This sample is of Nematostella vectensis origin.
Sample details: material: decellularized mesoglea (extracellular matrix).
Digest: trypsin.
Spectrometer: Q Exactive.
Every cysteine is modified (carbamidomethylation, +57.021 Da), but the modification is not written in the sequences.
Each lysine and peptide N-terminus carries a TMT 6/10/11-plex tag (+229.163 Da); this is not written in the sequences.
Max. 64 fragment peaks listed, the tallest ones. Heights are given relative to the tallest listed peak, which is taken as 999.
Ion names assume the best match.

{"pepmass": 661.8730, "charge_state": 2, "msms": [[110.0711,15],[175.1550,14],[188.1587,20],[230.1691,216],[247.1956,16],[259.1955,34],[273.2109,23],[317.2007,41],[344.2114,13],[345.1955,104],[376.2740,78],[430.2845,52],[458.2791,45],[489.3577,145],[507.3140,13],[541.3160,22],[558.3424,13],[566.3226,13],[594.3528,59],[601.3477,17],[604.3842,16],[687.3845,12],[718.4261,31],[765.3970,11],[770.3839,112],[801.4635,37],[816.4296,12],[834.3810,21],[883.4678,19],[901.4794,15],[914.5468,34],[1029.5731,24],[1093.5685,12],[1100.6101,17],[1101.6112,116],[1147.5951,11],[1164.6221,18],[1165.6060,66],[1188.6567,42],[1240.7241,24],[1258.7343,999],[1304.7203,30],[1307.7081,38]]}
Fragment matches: intact tag (230.1691); a1 (317.2007); b1 (345.1955); y1 (376.2740); a2 (430.2845); b2 (458.2791); y2 (489.3577); b3-CH4SO (541.3160); y3 (604.3842); y4 (718.4261); b5-CH4SO (770.3839); y5-CH4SO (801.4635); b5 (834.3810); b6-CH4SO (883.4678); y6-CH4SO (914.5468)
Top hit: DLM(+15.99)NDLK
Probability: 0.99
Close rivals: nothing close
PTMs: oxidation on M3 | Molecular formula: C51[13C]8H101N11[15N]2O18S | Precursor error: -0.2 ppm | Explained intensity: 36% | Bonds covered: 6 of 6 | Protein match: Annexin (NEMVEDRAFT_v1g195888, A7T6G0) | Protein positions: 37-43 | Species: Nematostella vectensis | Observed mass: 1321.731 Da | Order not fixed by the main ion series: none